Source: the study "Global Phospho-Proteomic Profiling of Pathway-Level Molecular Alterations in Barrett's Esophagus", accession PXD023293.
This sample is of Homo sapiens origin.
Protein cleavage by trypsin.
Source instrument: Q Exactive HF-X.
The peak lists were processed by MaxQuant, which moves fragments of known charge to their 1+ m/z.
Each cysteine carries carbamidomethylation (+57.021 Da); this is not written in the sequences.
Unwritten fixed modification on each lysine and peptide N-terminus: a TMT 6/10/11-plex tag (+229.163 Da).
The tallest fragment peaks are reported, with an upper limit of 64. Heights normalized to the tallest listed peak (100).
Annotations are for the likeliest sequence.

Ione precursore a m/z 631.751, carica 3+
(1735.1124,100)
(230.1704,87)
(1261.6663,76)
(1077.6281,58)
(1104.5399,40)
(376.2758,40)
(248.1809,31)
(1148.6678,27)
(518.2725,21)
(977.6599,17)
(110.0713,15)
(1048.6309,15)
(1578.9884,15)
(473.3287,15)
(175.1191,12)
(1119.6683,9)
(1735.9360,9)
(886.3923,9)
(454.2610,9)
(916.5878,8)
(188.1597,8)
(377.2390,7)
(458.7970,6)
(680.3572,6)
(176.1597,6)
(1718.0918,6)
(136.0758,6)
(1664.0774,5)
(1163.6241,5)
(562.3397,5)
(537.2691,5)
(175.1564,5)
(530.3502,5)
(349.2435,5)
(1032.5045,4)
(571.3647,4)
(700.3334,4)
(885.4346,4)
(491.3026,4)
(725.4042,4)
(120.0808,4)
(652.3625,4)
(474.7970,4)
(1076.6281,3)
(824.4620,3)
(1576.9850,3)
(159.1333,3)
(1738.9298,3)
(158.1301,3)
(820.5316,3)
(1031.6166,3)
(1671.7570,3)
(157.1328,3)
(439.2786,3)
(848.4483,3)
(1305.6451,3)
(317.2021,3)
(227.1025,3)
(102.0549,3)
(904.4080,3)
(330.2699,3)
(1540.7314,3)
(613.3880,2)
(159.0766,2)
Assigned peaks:
mz,ion
376.28,y1+ +K
977.66,y4+ +MIK
916.59,b4+
458.80,b4++
230.17,intact tag
Rank 1: KTLDMIKK
Estimated probability: 0.85
PTMs: only the fixed ones
Elemental formula: C75[13C]16H161N15[15N]4O20S
Intensity explained: 20%
Backbone bonds with an ion: 2 of 7
Measured neutral mass: 1892.231 Da
Residues the ladder does not order: K1-D4, M5-K7